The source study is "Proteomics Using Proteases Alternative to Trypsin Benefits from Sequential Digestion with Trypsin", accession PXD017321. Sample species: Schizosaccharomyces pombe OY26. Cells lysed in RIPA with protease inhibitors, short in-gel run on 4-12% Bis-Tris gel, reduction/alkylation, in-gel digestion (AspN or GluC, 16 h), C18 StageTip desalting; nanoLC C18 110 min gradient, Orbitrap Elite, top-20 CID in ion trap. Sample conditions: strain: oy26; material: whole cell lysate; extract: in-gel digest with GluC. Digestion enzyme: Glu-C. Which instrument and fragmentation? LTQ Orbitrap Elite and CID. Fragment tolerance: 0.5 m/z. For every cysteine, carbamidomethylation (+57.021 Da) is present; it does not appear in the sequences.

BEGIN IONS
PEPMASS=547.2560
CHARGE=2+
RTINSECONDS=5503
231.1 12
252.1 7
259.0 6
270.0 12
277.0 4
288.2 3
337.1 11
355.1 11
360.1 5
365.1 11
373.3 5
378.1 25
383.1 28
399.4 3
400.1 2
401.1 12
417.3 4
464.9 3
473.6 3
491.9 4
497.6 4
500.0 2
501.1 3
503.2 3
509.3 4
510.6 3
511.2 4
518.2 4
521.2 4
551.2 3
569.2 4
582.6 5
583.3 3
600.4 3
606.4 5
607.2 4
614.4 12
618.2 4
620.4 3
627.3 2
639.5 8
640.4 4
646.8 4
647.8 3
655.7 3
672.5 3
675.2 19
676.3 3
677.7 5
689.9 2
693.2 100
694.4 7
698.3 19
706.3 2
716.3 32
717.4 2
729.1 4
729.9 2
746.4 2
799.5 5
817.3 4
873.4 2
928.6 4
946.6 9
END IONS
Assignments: {"y2": 277.0, "y3": 378.1, "y6": 693.2, "b4": 401.1, "b6": 569.2, "b7": 716.3, "b8": 817.3, "y3-18": 360.1, "y6-18": 675.2, "b3-18": 270.0, "b4-18": 383.1, "b6-18": 551.2, "b7-18": 698.3, "y6-18 13C": 676.3, "y6 13C": 694.4, "b7 13C": 717.4}
Candidate peptides:
1. EASIPAFTEE, probability 99%
Modified residues: none
Share of listed intensity explained: 56%
Backbone bonds with an ion: 4 of 9
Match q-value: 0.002
Taxon: Schizosaccharomyces pombe